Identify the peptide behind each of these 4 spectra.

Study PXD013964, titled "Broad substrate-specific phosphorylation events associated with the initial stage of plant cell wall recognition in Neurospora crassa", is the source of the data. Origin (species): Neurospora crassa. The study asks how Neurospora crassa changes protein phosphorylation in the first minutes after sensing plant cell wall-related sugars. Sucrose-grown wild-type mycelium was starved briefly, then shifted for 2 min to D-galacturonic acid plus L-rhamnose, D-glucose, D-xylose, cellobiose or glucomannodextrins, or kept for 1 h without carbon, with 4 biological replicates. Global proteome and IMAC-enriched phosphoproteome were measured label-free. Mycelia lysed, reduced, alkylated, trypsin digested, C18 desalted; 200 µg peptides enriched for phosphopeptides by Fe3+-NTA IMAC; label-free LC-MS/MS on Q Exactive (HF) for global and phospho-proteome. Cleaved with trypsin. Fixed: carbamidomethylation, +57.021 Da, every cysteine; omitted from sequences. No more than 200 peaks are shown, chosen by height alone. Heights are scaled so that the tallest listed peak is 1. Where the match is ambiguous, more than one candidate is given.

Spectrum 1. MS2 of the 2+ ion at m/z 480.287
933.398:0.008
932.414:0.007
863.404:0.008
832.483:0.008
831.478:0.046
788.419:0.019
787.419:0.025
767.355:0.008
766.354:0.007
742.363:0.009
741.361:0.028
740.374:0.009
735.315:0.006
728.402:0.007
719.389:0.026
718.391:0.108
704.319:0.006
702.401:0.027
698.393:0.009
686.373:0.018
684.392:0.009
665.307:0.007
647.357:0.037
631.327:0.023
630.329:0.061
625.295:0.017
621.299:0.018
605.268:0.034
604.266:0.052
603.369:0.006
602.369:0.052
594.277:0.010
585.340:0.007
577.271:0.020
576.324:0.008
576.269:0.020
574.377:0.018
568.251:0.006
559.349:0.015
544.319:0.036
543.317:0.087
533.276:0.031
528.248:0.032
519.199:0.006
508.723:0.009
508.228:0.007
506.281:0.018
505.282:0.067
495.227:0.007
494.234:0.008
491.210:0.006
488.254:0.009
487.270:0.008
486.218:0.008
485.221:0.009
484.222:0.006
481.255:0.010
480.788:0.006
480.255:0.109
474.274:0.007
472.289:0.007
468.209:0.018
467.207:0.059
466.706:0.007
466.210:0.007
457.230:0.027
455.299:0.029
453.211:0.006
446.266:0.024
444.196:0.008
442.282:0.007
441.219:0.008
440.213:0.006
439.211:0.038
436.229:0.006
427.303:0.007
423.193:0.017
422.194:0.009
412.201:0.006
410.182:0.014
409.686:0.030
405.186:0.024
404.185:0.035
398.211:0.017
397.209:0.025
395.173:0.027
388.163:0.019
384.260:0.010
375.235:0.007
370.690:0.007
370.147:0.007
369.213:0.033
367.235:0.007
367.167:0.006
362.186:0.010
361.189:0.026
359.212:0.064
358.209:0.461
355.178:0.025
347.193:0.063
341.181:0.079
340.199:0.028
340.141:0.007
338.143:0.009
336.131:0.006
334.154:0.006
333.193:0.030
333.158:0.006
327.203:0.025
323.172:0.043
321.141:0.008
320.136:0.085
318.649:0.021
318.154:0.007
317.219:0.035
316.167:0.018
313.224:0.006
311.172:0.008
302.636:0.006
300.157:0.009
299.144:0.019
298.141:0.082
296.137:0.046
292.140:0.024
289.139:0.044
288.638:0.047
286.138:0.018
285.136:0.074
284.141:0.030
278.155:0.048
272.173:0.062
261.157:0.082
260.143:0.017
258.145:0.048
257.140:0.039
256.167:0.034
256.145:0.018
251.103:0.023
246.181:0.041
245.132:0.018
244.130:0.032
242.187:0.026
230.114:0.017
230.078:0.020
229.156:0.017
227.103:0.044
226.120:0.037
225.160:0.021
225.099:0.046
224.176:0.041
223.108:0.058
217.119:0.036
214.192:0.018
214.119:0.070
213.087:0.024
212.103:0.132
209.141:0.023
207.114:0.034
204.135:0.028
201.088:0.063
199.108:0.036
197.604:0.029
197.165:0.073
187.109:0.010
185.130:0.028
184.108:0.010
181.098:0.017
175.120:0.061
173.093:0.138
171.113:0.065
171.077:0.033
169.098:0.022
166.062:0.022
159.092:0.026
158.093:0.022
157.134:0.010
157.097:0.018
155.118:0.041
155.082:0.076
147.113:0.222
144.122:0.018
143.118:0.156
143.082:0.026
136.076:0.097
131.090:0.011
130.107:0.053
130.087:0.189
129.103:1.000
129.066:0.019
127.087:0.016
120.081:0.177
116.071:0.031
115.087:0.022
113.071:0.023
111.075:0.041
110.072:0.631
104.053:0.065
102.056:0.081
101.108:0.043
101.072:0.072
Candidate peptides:
* KLAAAFPNK (99%)
PTMs: none | Formula: C45H74N12O11 | Matched intensity: 40% | Bond coverage: 8 of 8
Peak assignments: 147.113 [y1]; 261.157 [y2]; 358.209 [y3]; 505.282 [y4]; 576.324 [y5]; 647.357 [y6]; 718.391 [y7]; 831.478 [y8]; 242.187 [b2]; 313.224 [b3]; 384.260 [b4]; 455.299 [b5]; 602.369 [b6]; 129.103 [y1-H2O]; 130.087 [y1-NH3]; 244.130 [y2-NH3]; 340.199 [y3-H2O]; 341.181 [y3-NH3]; 487.270 [y4-H2O]; 488.254 [y4-NH3]; 630.329 [y6-NH3]; 224.176 [b2-H2O]; 225.160 [b2-NH3]; 367.235 [b4-NH3]; 585.340 [b6-NH3]; 101.108 [a1]; 214.192 [a2]; 427.303 [a5]; 574.377 [a6]; 214.119 [internal AAA]; 256.167 [internal LAA]; 316.167 [internal AFP]; 327.203 [internal LAAA]; 361.189 [internal AAAF]; 120.081 [imm. F]; 130.107 [y1-H2O isotope]; 131.090 [y1-NH3 isotope]; 359.212 [y3 isotope]; 506.281 [y4 isotope]; 603.369 [b6 isotope]; 631.327 [y6-NH3 isotope]; 719.389 [y7 isotope]; 832.483 [y8 isotope]

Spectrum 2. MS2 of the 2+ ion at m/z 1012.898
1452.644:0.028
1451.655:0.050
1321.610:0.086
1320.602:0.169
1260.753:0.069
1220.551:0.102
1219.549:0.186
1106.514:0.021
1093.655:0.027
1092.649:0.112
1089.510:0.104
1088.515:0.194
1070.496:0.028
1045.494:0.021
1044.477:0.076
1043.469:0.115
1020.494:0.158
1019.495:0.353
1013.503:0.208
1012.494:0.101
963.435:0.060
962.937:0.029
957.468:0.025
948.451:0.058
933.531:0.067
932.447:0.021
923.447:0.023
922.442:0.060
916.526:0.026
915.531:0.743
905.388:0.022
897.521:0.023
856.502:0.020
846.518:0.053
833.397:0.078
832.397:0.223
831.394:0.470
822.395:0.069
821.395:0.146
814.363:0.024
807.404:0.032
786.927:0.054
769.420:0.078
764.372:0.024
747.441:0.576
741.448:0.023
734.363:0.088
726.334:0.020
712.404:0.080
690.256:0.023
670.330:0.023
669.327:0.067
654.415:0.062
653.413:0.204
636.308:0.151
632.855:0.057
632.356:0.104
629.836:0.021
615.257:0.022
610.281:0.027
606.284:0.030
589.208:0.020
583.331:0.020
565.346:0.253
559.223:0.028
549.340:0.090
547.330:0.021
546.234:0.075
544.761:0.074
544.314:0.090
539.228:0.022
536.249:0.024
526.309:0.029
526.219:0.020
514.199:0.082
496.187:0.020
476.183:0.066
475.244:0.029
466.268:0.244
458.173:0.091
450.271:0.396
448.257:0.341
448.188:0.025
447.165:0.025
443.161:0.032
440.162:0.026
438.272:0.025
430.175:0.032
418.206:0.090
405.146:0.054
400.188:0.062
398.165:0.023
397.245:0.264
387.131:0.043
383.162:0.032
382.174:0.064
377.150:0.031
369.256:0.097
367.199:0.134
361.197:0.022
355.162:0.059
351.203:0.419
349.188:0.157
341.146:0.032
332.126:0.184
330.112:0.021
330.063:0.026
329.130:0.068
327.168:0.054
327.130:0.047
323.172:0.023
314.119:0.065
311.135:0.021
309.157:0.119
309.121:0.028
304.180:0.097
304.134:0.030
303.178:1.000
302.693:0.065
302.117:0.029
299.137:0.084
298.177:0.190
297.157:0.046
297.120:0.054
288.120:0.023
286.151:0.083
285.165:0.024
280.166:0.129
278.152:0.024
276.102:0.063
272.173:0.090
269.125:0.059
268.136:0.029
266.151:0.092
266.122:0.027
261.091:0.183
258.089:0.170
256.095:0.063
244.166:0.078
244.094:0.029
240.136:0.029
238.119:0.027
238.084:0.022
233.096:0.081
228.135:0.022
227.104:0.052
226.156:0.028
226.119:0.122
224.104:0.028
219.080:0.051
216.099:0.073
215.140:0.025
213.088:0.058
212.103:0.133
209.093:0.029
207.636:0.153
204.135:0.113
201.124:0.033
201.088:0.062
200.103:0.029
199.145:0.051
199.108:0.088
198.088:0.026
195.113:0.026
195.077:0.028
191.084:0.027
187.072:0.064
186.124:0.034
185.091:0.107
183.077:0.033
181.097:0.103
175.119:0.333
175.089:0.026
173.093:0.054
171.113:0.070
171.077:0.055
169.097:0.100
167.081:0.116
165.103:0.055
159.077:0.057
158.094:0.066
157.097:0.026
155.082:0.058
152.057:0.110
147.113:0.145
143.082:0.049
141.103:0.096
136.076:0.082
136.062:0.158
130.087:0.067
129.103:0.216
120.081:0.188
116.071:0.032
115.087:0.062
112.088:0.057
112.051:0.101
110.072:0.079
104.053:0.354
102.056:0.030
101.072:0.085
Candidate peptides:
* GSMEAMTMS[Phospho]PTGQAFDQR (99%)
PTMs: phosphorylation on S9 | Formula: C78H126N23O32PS3 | Matched intensity: 29% | Bond coverage: 11 of 17
Peak assignments: 175.119 [y1]; 303.178 [y2]; 418.206 [y3]; 636.308 [y5]; 764.372 [y6]; 821.395 [y7]; 922.442 [y8]; 1019.495 [y9]; 276.102 [b3]; 405.146 [b4]; 476.183 [b5]; 158.094 [y1-NH3]; 286.151 [y2-NH3]; 1088.515 [y10-H3PO4]; 544.761 [y10-H3PO4^2+]; 1219.549 [y11-H3PO4]; 610.281 [y11-H3PO4^2+]; 1320.602 [y12-H3PO4]; 1451.655 [y13-H3PO4]; 726.334 [y13-H3PO4^2+]; 258.089 [b3-H2O]; 387.131 [b4-H2O]; 458.173 [b5-H2O]; 589.208 [b6-H2O]; 690.256 [b7-H2O]; 377.150 [a4]; 448.188 [a5]; 304.134 [internal AMT]; 314.119 [internal MEA-H2O]; 332.126 [internal MEA]; 101.072 [imm. Q]; 102.056 [imm. E]; 104.053 [imm. M]; 112.088 [imm. R-NH3]; 120.081 [imm. F]; 304.180 [y2 isotope]; 822.395 [y7 isotope]; 923.447 [y8 isotope]; 1020.494 [y9 isotope]; 1089.510 [y10-H3PO4 isotope]; 1220.551 [y11-H3PO4 isotope]; 1321.610 [y12-H3PO4 isotope]

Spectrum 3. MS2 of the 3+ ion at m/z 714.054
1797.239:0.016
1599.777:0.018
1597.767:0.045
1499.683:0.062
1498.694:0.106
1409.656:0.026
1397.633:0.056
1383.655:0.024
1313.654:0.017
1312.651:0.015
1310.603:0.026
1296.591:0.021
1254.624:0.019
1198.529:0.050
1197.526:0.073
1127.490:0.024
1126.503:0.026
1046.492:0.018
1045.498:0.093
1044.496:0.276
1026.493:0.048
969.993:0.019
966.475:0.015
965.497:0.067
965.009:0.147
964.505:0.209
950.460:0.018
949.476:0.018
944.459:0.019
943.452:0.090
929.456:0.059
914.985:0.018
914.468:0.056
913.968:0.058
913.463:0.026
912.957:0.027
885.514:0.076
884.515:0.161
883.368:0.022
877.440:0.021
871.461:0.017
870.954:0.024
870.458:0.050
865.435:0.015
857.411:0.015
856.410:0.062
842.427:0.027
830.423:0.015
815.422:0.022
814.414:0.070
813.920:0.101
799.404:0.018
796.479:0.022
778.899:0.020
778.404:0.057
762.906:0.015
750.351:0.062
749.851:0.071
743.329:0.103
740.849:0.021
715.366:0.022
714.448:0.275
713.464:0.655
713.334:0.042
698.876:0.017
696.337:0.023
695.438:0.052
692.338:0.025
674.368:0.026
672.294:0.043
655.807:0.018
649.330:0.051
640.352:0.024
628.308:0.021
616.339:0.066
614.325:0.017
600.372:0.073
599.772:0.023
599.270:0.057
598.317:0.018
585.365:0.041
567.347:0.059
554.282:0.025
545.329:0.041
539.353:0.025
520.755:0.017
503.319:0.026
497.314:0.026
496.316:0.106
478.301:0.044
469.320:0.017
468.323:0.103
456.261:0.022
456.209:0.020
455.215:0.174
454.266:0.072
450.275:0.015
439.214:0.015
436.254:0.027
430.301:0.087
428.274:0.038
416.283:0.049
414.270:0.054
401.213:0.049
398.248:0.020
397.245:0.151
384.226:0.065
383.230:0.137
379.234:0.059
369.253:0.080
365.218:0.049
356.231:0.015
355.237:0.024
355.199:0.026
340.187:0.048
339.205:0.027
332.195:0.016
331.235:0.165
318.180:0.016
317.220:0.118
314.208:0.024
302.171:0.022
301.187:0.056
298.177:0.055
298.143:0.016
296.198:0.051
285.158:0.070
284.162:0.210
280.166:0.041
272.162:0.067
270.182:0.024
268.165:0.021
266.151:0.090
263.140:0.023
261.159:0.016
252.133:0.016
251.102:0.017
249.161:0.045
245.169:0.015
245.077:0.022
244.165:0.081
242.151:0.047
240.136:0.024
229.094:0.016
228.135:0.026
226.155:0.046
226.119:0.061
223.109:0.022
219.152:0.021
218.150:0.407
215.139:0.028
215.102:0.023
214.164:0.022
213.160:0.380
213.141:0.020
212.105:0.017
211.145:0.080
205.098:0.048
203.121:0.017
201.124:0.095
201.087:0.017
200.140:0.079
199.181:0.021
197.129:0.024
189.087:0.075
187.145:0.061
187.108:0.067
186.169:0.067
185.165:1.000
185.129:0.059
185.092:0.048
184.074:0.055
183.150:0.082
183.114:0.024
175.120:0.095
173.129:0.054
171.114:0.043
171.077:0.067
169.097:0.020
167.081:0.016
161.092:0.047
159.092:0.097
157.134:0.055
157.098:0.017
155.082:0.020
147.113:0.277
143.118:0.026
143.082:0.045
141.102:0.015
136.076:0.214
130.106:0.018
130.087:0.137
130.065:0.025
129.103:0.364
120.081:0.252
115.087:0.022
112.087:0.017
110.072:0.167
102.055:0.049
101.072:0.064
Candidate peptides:
* LVTSLASRPESDPLEDVIAK (99%)
PTMs: none | Formula: C93H158N24O33 | Matched intensity: 41% | Bond coverage: 13 of 19
Peak assignments: 147.113 [y1]; 218.150 [y2]; 331.235 [y3]; 430.301 [y4]; 545.329 [y5]; 674.368 [y6]; 884.515 [y8]; 1312.651 [y12]; 778.404 [y14^2+]; 813.920 [y15^2+]; 870.458 [y16^2+]; 913.968 [y17^2+]; 964.505 [y18^2+]; 213.160 [b2]; 314.208 [b3]; 585.365 [b6]; 129.103 [y1-H2O]; 130.087 [y1-NH3]; 200.140 [y2-H2O]; 201.124 [y2-NH3]; 296.198 [b3-H2O]; 383.230 [b4-H2O]; 496.316 [b5-H2O]; 567.347 [b6-H2O]; 454.266 [b9-H2O^2+]; 185.165 [a2]; 272.162 [internal SLA]; 284.162 [internal TSL-H2O]; 302.171 [internal TSL]; 340.187 [internal PLE]; 455.215 [internal DPLE]; 554.282 [internal PLEDV]; 102.055 [imm. E]; 112.087 [imm. R-NH3]; 130.106 [y1-H2O isotope]; 186.169 [a2 isotope]; 214.164 [b2 isotope]; 219.152 [y2 isotope]; 778.899 [y14^2+ isotope]; 870.954 [y16^2+ isotope]; 871.461 [y16^2+ 2nd isotope]; 885.514 [y8 isotope]; 914.468 [y17^2+ isotope]; 965.009 [y18^2+ isotope]; 1313.654 [y12 isotope]

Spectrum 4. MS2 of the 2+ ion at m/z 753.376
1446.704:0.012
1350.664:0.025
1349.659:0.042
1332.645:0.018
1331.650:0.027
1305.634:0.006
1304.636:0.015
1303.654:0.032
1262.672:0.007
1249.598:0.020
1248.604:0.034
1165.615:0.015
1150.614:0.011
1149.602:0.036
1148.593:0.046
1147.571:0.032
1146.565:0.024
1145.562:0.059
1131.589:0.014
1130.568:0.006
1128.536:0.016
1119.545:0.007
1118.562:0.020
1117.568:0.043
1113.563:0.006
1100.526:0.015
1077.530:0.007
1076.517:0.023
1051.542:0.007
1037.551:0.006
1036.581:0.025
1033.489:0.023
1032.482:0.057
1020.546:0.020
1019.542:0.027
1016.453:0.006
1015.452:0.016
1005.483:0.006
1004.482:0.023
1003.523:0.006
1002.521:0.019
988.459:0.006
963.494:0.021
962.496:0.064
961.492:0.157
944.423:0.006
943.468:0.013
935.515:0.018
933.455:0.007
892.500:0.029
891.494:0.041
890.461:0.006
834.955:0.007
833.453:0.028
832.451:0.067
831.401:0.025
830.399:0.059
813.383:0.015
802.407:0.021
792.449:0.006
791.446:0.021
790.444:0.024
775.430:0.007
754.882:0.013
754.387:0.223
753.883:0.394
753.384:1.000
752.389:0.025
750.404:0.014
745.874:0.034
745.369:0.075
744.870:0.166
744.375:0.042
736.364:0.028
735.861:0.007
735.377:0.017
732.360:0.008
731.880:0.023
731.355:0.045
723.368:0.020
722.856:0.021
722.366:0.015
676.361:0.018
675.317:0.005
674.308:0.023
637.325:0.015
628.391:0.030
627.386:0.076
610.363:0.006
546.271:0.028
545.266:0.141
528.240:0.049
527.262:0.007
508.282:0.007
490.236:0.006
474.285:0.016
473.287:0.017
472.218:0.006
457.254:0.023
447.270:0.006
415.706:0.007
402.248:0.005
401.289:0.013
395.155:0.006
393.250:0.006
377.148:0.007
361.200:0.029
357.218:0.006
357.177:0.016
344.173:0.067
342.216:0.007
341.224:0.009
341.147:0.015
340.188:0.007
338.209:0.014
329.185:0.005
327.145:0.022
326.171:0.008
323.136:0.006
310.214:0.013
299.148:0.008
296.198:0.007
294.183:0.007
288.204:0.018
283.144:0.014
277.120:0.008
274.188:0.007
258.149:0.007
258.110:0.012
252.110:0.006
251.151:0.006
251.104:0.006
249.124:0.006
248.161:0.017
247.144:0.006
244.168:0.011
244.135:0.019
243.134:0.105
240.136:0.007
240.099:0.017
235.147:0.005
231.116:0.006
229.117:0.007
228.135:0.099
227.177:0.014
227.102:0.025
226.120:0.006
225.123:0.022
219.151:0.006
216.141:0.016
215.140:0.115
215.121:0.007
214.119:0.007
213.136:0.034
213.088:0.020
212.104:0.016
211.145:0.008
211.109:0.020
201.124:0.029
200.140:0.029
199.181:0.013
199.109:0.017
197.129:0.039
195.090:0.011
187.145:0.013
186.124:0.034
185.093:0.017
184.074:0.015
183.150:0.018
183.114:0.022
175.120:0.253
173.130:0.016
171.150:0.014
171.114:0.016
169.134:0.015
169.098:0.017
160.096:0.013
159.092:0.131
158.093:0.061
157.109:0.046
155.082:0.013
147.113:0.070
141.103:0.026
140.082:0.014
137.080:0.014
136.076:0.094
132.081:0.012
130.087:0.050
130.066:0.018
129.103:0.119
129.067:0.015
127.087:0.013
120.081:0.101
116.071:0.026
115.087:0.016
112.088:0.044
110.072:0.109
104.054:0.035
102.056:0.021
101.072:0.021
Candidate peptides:
* RTTADEGVMALWR (90%)
PTMs: none | Formula: C64H104N20O20S | Matched intensity: 58% | Bond coverage: 11 of 12
Peak assignments: 175.120 [y1]; 361.200 [y2]; 676.361 [y5]; 775.430 [y6]; 832.451 [y7]; 961.492 [y8]; 1076.517 [y9]; 1147.571 [y10]; 1248.604 [y11]; 1349.659 [y12]; 545.266 [b5]; 674.308 [b6]; 830.399 [b8]; 415.706 [b8^2+]; 1032.482 [b10]; 1145.562 [b11]; 1331.650 [b12]; 157.109 [y1-H2O]; 158.093 [y1-NH3]; 344.173 [y2-NH3]; 457.254 [y3-NH3]; 943.468 [y8-H2O]; 527.262 [b5-H2O]; 528.240 [b5-NH3]; 813.383 [b8-NH3]; 944.423 [b9-NH3]; 472.218 [b9-H2O^2+]; 1015.452 [b10-NH3]; 1128.536 [b11-NH3]; 802.407 [a8]; 1004.482 [a10]; 1117.568 [a11]; 1303.654 [a12]; 744.375 [p-H2O^2+]; 744.870 [p-NH3^2+]; 753.384 [p^2+]; 231.116 [internal VM]; 102.056 [imm. E]; 104.054 [imm. M]; 112.088 [imm. R-NH3]; 159.092 [imm. W]; 160.096 [imm. W isotope]; 546.271 [b5 isotope]; 675.317 [b6 isotope]; 745.369 [p-NH3^2+ isotope]; 745.874 [p-NH3^2+ 2nd isotope]; 753.883 [p^2+ isotope]; 754.387 [p^2+ 2nd isotope]; 754.882 [p^2+ 3rd isotope]; 831.401 [b8 isotope]; 833.453 [y7 isotope]; 962.496 [y8 isotope]; 963.494 [y8 2nd isotope]; 1005.483 [a10 isotope]; 1016.453 [b10-NH3 isotope]; 1033.489 [b10 isotope]; 1118.562 [a11 isotope]; 1146.565 [b11 isotope]; 1249.598 [y11 isotope]; 1332.645 [b12 isotope]; 1350.664 [y12 isotope]